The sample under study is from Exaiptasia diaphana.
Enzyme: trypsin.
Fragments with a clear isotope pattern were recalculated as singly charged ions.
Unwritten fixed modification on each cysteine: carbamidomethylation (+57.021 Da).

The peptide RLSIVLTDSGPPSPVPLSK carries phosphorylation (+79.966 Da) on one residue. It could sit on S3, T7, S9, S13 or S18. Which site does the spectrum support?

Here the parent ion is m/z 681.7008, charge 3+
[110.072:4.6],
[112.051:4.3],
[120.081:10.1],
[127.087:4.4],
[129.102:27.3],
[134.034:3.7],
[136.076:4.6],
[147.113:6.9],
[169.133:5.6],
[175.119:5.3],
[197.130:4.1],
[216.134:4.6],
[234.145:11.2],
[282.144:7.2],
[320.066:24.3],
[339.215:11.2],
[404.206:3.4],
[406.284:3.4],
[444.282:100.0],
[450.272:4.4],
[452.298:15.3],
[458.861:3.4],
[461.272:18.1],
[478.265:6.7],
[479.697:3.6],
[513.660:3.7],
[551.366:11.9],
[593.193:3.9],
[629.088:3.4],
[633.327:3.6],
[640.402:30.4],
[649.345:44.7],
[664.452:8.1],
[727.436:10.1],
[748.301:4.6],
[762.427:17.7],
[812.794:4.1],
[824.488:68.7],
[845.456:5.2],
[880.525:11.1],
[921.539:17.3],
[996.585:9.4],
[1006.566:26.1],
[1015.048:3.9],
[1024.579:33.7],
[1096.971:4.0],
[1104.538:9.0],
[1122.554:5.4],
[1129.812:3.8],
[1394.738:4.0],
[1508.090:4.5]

Fits S3, not T7: b(5) at 649.345 and b(6) at 762.427. Putting the modification on S3 matches b(5) at 649.345 and b(6) at 762.427; putting it on S9 does not. The ions y(9)^2 at 461.272, b(5) at 649.345 and y(8) at 824.488 fit S3 and not S13. The position is S3, as in RLS(ph)IVLTDSGPPSPVPLSK.

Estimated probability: 99%
Ion assignments:
127.087 → b(2)-NH3^2
129.102 → y(1)-H2O
147.113 → y(1)
169.133 → internal PV-CO
197.130 → internal PV
216.134 → y(2)-H2O
234.145 → y(2)
282.144 → internal PPS
339.215 → b(3)-H3PO4
444.282 → y(4)
452.298 → b(4)-H3PO4
461.272 → y(9)^2
478.265 → internal PPSPV
551.366 → b(5)-H3PO4
640.402 → y(6)
649.345 → b(5)
664.452 → b(6)-H3PO4
727.436 → y(7)
762.427 → b(6)
824.488 → y(8)
880.525 → b(8)-H3PO4
921.539 → y(9)
1024.579 → b(10)-H3PO4
1104.538 → b(10)-H2O
1122.554 → b(10)